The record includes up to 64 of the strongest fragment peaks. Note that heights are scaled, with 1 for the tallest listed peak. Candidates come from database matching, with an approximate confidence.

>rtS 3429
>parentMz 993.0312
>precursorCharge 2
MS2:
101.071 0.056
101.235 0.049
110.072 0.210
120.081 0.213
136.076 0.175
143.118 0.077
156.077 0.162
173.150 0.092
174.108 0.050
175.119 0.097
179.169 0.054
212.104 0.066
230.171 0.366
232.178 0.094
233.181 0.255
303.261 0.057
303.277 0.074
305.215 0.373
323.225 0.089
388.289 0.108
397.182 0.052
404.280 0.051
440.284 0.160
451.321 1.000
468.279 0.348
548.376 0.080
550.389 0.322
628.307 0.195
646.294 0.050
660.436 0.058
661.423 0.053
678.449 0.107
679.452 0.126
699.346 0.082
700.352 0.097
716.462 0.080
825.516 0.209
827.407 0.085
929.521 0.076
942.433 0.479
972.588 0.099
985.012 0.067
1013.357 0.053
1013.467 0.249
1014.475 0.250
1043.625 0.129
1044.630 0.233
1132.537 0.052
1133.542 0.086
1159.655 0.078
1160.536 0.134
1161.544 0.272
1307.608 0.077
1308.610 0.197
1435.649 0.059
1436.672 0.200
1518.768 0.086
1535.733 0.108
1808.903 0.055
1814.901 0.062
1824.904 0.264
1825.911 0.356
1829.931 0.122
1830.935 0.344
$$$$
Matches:
  (+304.21)-YC(+57.02)AQDAFFQVK(+304.21) (confidence 0.99)
Modified residues: a TMTpro tag on the N-terminus, carbamidomethylation on C2 and a TMTpro tag on K11
Formula: C79[13C]14H139N17[15N]4O24S
Share of listed intensity explained: 49%
Organism: Homo sapiens
Observed mass: 1984.048 Da
Marked peaks: 451.321 y1, 550.389 y2, 678.449 y3, 825.516 y4, 972.588 y5, 1043.625 y6, 468.279 b1, 628.307 b2, 699.346 b3, 827.407 b4, 942.433 b5, 1013.467 b6, 1160.536 b7, 1307.608 b8, 660.436 y3-18, 661.423 y3-17, 440.284 a1, 1132.537 a7, 101.071 immonium Q, 120.081 immonium F, 136.076 immonium Y, 305.215 intact tag, 1014.475 b6 13C

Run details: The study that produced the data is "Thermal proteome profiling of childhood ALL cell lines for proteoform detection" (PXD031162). The sample was taken from Homo sapiens. Sample details: material: cells; health: childhood B cell precursor acute lymphoblastic leukemia; extract: soluble protein after heat treatment; fraction: 55. Proteins were digested with trypsin. Mass spectrometer: Q Exactive HF. Fragmentation method: HCD.